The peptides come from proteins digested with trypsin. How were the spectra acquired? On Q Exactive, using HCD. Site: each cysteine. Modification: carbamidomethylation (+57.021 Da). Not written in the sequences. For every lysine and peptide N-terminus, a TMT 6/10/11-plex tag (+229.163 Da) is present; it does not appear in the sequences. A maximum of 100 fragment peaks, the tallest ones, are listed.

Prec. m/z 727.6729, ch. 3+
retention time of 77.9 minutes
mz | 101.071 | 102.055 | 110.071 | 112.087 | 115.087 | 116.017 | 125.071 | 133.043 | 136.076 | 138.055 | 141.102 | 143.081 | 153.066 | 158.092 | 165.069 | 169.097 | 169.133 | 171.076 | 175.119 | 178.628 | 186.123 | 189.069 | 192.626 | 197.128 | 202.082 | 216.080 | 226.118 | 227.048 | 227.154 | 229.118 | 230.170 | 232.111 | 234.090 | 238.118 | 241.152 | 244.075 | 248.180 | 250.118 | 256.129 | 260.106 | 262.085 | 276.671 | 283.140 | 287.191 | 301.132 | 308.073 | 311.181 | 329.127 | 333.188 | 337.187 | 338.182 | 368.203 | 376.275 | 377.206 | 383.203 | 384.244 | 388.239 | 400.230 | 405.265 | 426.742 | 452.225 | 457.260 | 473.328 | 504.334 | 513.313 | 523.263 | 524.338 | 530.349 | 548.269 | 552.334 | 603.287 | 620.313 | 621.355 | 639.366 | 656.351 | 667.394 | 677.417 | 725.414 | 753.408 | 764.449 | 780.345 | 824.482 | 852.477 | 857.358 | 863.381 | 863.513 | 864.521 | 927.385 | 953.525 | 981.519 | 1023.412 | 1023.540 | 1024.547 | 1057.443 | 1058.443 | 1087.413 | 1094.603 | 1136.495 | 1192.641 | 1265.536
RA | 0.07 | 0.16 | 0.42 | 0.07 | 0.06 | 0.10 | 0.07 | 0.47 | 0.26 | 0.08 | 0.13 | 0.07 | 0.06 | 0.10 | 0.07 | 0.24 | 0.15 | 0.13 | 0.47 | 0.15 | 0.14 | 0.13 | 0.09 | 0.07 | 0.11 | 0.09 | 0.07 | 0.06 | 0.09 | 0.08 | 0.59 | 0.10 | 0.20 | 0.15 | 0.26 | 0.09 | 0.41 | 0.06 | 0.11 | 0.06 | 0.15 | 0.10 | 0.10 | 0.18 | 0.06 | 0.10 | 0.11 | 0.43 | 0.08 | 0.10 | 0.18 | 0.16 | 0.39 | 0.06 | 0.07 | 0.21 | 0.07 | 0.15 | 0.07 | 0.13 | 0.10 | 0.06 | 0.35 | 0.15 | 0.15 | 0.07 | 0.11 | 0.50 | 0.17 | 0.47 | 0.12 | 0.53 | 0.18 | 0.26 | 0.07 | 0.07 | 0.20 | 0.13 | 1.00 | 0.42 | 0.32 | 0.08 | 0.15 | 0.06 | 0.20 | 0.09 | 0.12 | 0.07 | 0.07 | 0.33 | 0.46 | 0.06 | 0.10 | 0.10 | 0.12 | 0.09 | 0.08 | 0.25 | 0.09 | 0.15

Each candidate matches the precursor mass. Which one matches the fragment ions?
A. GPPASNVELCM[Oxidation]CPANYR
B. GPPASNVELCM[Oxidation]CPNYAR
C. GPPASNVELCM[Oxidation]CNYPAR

(A)
Match counts for b and y ions: 16 for A, 14 for B and 13 for C.

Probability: 0.99
Fragment ions:
102.055	Imm-E
112.087	Imm-R-NH3
133.043	Imm-C(cam)
136.076	Imm-Y
158.092	y1-NH3
175.119	y1
230.170	whole tag
238.118	int. PAS-H2O
256.129	int. PAS
283.140	int. PAN
287.191	b1
329.127	int. CPA
338.182	y2
384.244	b2
452.225	y3
523.263	y4
524.338	a4
552.334	b4
603.287	y5-NH3
620.313	y5
621.355	b5-H2O
639.366	b5
725.414	a6
753.408	b6
780.345	y6
824.482	a7
852.477	b7
863.381	y7-CH4SO
927.385	y7
953.525	a8
981.519	b8
1023.412	y8-CH4SO
1087.413	y8
1094.603	b9
1136.495	y9-CH4SO
1265.536	y10-CH4SO